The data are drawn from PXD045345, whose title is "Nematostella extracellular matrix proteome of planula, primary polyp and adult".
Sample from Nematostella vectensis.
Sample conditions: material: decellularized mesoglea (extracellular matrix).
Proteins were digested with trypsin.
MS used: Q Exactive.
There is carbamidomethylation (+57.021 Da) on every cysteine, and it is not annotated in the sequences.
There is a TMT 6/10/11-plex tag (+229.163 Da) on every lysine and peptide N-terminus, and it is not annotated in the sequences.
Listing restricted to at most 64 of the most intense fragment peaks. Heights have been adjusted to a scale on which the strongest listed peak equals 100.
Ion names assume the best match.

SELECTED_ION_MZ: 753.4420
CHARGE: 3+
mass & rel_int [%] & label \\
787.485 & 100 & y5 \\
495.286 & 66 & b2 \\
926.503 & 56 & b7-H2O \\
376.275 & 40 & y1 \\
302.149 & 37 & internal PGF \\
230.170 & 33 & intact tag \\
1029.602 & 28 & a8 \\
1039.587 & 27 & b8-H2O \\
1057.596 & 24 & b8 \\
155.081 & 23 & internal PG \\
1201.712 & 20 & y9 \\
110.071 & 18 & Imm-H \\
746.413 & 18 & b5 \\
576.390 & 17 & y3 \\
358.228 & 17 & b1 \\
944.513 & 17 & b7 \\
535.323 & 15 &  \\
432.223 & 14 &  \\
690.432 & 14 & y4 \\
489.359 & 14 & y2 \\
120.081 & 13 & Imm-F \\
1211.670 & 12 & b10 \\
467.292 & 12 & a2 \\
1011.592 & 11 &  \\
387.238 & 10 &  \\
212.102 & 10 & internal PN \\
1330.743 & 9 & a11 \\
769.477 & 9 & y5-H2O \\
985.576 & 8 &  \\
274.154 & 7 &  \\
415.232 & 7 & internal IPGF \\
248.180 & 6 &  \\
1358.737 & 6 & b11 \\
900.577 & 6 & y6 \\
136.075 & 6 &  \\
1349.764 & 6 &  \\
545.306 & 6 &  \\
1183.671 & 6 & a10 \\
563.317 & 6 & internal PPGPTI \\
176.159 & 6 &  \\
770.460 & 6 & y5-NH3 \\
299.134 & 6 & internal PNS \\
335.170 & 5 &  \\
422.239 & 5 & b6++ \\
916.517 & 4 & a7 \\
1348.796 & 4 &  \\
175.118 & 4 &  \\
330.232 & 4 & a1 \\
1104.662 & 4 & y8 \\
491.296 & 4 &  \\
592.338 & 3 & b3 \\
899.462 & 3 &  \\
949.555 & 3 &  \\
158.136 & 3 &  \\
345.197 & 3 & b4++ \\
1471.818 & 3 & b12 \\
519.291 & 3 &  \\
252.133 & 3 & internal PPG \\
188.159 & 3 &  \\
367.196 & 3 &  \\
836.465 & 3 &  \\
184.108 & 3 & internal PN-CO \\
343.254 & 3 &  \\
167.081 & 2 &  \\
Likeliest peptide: QHPPGPTIPGFLPNSLK
Reliability: 99%
Modified residues: only the fixed ones | Calculated mass: 2257.2989 Da | Mass error: +2.3 ppm | From protein: Failed axon connections homolog (NEMVEDRAFT_v1g98829, A7RZI7) | Protein positions: 5-21 | Protein's organism: Nematostella vectensis | Neutral mass: 2257.304 Da | Specificity: one end was not made by the enzyme | Residues the ladder does not order: none